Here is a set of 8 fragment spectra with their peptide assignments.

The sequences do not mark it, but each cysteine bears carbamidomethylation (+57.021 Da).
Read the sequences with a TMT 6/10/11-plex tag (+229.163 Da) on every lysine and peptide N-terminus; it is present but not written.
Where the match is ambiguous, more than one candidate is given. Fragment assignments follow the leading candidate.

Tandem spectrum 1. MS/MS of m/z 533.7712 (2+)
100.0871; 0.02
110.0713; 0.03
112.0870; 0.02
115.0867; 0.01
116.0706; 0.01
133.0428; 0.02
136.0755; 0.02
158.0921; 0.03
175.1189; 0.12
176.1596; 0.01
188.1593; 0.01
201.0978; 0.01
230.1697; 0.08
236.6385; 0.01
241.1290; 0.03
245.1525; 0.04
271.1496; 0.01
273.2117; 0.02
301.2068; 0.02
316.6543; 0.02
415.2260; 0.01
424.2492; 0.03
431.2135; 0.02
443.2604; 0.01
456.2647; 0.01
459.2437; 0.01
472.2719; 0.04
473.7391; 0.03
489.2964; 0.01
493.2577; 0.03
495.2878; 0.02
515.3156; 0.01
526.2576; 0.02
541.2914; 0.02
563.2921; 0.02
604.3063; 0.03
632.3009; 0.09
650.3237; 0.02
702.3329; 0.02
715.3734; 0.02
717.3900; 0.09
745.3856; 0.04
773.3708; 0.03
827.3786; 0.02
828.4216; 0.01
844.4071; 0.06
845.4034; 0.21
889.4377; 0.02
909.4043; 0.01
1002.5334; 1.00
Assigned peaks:
175.1189  y1 +R
301.2068  b1 +A
472.2719  b3 +GN
632.3009  b4 +C
745.3856  b5 +I
158.0921  y1-NH3
702.3329  y6-CH4SO
828.4216  b6-CH4SO
273.2117  a1
604.3063  a4
717.3900  a5
112.0870  R-NH3 immonium
133.0428  C(cam) immonium
230.1697  tag ion
Best candidate: AGNCIM(ox)R (0.90)

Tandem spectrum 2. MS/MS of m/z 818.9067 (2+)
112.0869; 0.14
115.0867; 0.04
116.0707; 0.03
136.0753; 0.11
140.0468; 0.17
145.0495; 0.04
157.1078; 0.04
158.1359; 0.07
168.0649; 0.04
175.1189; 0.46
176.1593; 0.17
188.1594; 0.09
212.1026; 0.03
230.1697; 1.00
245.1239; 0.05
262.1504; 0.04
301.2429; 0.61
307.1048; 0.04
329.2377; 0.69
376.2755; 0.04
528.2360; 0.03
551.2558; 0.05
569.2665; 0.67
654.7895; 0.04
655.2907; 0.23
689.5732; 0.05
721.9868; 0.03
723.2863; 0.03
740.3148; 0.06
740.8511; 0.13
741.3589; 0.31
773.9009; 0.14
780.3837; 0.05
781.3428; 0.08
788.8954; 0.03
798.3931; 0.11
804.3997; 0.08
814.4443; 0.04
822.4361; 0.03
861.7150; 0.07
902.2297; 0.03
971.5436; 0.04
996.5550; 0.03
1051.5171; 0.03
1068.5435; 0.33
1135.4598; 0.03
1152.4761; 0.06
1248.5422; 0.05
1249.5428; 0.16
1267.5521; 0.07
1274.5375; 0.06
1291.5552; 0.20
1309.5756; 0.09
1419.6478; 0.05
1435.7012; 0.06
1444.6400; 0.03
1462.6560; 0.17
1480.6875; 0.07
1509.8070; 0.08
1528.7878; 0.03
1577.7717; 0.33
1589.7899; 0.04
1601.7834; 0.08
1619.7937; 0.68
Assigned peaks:
175.1189  y1 +R
262.1504  y2 +S
569.2665  y5 +GSY
781.3428  y7 +PD
654.7895  y11^2
329.2377  b1 +V
1068.5435  b7
157.1078  y1-H2O
245.1239  y2-NH3
551.2558  y5-H2O
1291.5552  y11-NH3
1051.5171  b7-NH3
301.2429  a1
528.2360  int. PNCR
740.3148  int. PNCRPD
112.0869  R-NH3 immonium
136.0753  Y immonium
230.1697  tag ion
Best candidate: VPNCRPDGSYSR (0.90)

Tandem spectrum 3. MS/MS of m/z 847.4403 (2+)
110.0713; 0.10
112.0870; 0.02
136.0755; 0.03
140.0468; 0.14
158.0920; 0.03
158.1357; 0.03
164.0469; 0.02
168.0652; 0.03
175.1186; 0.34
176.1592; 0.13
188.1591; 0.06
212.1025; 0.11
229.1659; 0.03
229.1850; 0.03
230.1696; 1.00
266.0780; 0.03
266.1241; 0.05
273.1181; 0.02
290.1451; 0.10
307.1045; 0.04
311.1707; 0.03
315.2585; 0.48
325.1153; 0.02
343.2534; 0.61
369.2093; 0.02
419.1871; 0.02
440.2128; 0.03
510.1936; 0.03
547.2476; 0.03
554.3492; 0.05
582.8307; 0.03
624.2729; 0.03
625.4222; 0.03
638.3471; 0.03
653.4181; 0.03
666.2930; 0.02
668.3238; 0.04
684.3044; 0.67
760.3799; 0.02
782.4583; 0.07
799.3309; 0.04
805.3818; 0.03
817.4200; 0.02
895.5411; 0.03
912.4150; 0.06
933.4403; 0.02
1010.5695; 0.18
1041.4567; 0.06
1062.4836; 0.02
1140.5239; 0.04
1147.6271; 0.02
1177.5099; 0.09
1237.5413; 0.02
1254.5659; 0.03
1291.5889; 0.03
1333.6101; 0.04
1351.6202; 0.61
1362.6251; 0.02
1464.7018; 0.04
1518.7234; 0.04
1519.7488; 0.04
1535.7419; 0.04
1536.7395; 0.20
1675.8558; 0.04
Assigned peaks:
175.1186  y1 +R
290.1451  y2 +D
419.1871  y3 +E
547.2476  y4 +Q
684.3044  y5 +H
799.3309  y6 +D
912.4150  y7 +L
1041.4567  y8 +E
1140.5239  y9 +V
1254.5659  y10 +N
1351.6202  y11 +P
343.2534  b1 +L
554.3492  b3 +PN
653.4181  b4 +V
782.4583  b5 +E
895.5411  b6 +L
1010.5695  b7 +D
1147.6271  b8 +H
638.3471  b9^2 +Q
1519.7488  b11 +ED
760.3799  b11^2
158.0920  y1-NH3
273.1181  y2-NH3
666.2930  y5-H2O
1237.5413  y10-NH3
1333.6101  y11-H2O
315.2585  a1
625.4222  a4
212.1025  int. PN
266.1241  int. HQ
311.1707  int. PNV
440.2128  int. PNVE
510.1936  int. DHQE
668.3238  int. PNVELD
110.0713  H immonium
112.0870  R-NH3 immonium
230.1696  tag ion
Best candidate: LPNVELDHQEDR (0.99)

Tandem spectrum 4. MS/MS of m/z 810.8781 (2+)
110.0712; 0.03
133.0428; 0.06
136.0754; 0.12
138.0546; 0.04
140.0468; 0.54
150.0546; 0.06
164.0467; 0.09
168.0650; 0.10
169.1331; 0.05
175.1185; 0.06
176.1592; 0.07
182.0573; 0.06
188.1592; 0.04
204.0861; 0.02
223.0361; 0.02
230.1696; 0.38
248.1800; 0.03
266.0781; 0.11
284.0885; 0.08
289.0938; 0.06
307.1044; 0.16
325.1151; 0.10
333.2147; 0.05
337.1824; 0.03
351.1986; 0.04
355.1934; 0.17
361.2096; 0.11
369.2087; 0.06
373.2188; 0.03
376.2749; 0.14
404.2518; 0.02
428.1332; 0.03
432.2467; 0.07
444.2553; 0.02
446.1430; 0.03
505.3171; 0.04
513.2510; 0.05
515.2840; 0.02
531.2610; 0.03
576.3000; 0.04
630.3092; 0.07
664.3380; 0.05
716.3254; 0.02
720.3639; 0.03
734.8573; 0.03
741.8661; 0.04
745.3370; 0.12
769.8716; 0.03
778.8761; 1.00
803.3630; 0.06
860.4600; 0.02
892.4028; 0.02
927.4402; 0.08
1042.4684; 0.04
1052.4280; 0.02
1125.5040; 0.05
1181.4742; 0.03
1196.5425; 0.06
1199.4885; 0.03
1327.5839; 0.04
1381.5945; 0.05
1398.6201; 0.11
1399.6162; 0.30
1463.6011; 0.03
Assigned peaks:
376.2749  y1 +K
505.3171  y2 +E
927.4402  y5 +DFC
1042.4684  y6 +D
361.2096  b1 +M
432.2467  b2 +A
1125.5040  y7-CH4SO
1196.5425  y8-CH4SO
515.2840  b3-CH4SO
630.3092  b4-CH4SO
745.3370  b5-CH4SO
892.4028  b6-CH4SO
1052.4280  b7-CH4SO
1181.4742  b8-CH4SO
333.2147  a1
404.2518  a2
778.8761  precursor-CH4SO^2
133.0428  C(cam) immonium
230.1696  tag ion
Best candidate: MAM(ox)DDFCEK (0.90)

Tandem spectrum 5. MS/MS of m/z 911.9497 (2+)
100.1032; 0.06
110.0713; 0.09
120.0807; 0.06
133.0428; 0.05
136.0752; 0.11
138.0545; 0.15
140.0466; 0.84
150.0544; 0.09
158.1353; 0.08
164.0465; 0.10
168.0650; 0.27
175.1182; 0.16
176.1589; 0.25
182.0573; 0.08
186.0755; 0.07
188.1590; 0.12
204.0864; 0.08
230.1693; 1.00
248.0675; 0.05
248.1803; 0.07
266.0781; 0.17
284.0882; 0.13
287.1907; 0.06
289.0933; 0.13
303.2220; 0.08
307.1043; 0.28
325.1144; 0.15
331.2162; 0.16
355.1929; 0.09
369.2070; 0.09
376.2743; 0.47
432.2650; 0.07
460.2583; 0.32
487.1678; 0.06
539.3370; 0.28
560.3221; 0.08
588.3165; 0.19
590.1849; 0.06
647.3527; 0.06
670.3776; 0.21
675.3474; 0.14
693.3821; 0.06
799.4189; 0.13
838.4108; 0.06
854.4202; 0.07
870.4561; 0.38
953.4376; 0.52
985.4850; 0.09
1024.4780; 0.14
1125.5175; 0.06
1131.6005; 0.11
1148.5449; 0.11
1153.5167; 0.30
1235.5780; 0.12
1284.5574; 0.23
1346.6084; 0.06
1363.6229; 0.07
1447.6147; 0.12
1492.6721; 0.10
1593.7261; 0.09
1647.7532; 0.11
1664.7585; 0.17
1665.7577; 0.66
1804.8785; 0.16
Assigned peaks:
376.2743  y1 +K
539.3370  y2 +Y
670.3776  y3 +M
799.4189  y4 +E
870.4561  y5 +A
985.4850  y6 +D
1148.5449  y7 +Y
1235.5780  y8 +S
1363.6229  y9 +Q
1492.6721  y10 +E
331.2162  b1 +T
460.2583  b2 +E
588.3165  b3 +Q
675.3474  b4 +S
838.4108  b5 +Y
953.4376  b6 +D
1024.4780  b7 +A
1153.5167  b8 +E
1284.5574  b9 +M
1447.6147  b10 +Y
1346.6084  y9-NH3
303.2220  a1
432.2650  a2
560.3221  a3
647.3527  a4
1125.5175  a8
136.0752  Y immonium
230.1693  tag ion
Best candidate: TEQSYDAEMYK (0.99)

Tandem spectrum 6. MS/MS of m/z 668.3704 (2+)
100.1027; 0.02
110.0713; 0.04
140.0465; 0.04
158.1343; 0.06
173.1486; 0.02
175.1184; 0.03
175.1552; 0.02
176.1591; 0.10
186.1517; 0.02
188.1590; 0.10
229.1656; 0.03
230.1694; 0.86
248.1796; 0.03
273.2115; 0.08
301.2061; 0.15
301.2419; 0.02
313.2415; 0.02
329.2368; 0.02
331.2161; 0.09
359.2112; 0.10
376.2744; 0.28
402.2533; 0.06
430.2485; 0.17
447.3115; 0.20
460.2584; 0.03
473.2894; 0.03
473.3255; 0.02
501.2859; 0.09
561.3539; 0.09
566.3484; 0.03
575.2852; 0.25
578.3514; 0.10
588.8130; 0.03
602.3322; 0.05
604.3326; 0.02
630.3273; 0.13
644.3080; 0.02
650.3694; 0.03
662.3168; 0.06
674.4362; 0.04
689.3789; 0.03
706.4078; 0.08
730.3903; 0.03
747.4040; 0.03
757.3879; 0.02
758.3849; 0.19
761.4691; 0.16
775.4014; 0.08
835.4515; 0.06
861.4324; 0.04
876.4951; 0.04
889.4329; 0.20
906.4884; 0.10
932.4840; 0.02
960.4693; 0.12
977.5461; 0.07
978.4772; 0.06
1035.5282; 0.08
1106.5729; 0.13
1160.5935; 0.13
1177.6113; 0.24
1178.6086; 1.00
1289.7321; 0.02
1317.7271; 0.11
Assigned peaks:
376.2744  y1 +K
447.3115  y2 +A
578.3514  y3 +M
706.4078  y4 +Q
835.4515  y5 +E
906.4884  y6 +A
1035.5282  y7 +E
301.2061  b1 +A
430.2485  b2 +E
501.2859  b3 +A
630.3273  b4 +E
758.3849  b5 +Q
889.4329  b6 +M
960.4693  b7 +A
689.3789  y4-NH3
273.2115  a1
402.2533  a2
473.2894  a3
602.3322  a4
730.3903  a5
861.4324  a6
230.1694  tag ion
Best candidate: AEAEQMAK (0.99)

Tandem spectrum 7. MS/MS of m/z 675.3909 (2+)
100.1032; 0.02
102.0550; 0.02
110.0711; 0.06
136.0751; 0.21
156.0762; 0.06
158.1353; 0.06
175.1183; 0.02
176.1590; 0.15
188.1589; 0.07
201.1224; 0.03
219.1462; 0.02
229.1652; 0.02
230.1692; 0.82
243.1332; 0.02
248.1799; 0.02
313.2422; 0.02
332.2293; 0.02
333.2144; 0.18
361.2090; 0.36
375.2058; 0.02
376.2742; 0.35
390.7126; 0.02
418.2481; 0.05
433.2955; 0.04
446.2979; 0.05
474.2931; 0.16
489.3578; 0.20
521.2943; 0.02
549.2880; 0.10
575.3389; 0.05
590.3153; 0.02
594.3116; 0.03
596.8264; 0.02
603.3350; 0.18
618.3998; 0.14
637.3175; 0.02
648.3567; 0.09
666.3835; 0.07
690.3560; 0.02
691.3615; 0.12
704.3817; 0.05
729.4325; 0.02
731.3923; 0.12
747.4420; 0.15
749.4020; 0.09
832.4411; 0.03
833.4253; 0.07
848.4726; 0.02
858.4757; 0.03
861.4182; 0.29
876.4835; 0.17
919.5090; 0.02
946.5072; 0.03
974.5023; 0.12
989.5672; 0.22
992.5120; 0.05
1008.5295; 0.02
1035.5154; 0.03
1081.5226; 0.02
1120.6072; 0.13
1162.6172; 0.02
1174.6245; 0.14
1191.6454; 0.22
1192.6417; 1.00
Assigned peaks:
376.2742  y1 +K
489.3578  y2 +L
618.3998  y3 +E
747.4420  y4 +E
876.4835  y5 +E
989.5672  y6 +L
361.2090  b1 +M
474.2931  b2 +L
603.3350  b3 +E
861.4182  b5 +EE
974.5023  b6 +L
729.4325  y4-H2O
858.4757  y5-H2O
333.2144  a1
446.2979  a2
575.3389  a3
833.4253  a5
946.5072  a6
666.3835  precursor-H2O^2
102.0550  E immonium
230.1692  tag ion
Best candidate: MLEEELK (0.99)

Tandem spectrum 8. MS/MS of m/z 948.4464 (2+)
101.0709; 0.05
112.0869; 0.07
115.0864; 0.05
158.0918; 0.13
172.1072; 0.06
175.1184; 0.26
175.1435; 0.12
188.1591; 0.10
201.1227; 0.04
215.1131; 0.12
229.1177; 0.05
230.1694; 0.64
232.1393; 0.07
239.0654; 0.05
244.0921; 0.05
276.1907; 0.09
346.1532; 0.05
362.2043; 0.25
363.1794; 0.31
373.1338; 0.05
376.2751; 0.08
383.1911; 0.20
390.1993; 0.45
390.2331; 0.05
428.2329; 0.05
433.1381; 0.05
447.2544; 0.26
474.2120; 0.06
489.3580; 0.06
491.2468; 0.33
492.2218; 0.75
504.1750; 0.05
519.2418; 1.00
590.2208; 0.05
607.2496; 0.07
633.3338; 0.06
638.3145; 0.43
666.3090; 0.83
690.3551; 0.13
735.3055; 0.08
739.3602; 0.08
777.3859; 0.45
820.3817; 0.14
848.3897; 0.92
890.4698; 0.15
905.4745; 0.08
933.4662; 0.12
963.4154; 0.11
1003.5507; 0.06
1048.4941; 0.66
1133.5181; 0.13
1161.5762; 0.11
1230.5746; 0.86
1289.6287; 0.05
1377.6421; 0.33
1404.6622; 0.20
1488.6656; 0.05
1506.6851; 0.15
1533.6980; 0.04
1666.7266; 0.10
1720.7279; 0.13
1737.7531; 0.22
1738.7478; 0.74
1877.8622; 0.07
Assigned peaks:
175.1184  y1 +R
232.1393  y2 +G
363.1794  y3 +M
492.2218  y4 +E
607.2496  y5 +D
735.3055  y6 +Q
848.3897  y7 +I
963.4154  y8 +D
1133.5181  y10 +GL
1230.5746  y11 +P
1377.6421  y12 +F
1506.6851  y13 +E
390.1993  b1 +C
519.2418  b2 +E
666.3090  b3 +F
820.3817  b5 +PG
933.4662  b6 +L
1048.4941  b7 +D
1161.5762  b8 +I
1289.6287  b9 +Q
1404.6622  b10 +D
1533.6980  b11 +E
158.0918  y1-NH3
215.1131  y2-NH3
346.1532  y3-NH3
474.2120  y4-H2O
590.2208  y5-NH3
1488.6656  y13-H2O
362.2043  a1
491.2468  a2
638.3145  a3
905.4745  a6
201.1227  int. LD-CO
229.1177  int. LD
244.0921  int. QD
373.1338  int. QDE
383.1911  int. PGLD
433.1381  int. DEMG
504.1750  int. QDEM
101.0709  Q immonium
112.0869  R-NH3 immonium
230.1694  tag ion
Best candidate: CEFPGLDIQDEMGR (0.99)

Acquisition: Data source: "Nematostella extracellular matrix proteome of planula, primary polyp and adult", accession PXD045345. Taxonomy: Nematostella vectensis. Enzyme used for proteolysis: trypsin. The instrument in this experiment was Q Exactive.